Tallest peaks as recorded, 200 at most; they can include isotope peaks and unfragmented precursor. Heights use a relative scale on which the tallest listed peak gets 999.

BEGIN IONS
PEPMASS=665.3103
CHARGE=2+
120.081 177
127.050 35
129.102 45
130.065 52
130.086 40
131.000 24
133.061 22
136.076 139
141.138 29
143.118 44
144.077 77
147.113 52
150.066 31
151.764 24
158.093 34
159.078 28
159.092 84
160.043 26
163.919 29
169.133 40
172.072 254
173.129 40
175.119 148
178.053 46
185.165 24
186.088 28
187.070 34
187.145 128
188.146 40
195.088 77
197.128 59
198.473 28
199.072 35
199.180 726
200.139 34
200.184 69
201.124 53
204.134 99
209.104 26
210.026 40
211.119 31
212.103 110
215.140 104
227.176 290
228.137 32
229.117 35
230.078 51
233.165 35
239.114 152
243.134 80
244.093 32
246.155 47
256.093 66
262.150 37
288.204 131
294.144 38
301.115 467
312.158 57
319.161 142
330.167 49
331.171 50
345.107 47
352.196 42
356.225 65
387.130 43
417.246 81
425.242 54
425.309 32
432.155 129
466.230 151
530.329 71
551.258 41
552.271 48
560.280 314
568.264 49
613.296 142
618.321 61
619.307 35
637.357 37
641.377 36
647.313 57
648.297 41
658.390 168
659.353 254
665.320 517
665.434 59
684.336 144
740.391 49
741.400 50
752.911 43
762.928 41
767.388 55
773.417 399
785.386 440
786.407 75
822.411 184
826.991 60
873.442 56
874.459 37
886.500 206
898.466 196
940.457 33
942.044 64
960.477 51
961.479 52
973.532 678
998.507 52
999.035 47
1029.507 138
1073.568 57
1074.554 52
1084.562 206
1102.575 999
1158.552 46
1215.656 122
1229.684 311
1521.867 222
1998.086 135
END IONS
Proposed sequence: (cam)-GGEMITAFFDGK, probability 0.70; or none of these, probability 0.30
Neutral mass: 1328.606 Da
Fragment assignments:
* 147.113 = y1 +K
* 204.134 = y2 +G
* 319.161 = y3 +D
* 466.230 = y4 +F
* 613.296 = y5 +F
* 684.336 = y6 +A
* 785.386 = y7 +T
* 898.466 = y8 +I
* 1029.507 = y9 +M
* 1158.552 = y10 +E
* 172.072 = b2 +(cam)-GG
* 301.115 = b3 +E
* 432.155 = b4 +M
* 129.102 = y1-18
* 130.086 = y1-17
* 144.077 = a2
* 120.081 = F immonium

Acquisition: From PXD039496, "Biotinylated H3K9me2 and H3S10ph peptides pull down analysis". Species sampled: Mus musculus. Conditions of this sample: strain: EGFP-SSC cell line; material: spermatogonial stem cell lysate; treatment: H3K9me2 peptide bait; time: 48 h differentiation co-culture; extract: biotin-streptavidin peptide pull-down, on-bead digest. Digestion protease: trypsin. The instrument in this experiment was Orbitrap Fusion Lumos. Where isotope peaks gave a fragment's charge, it was converted to its singly charged m/z.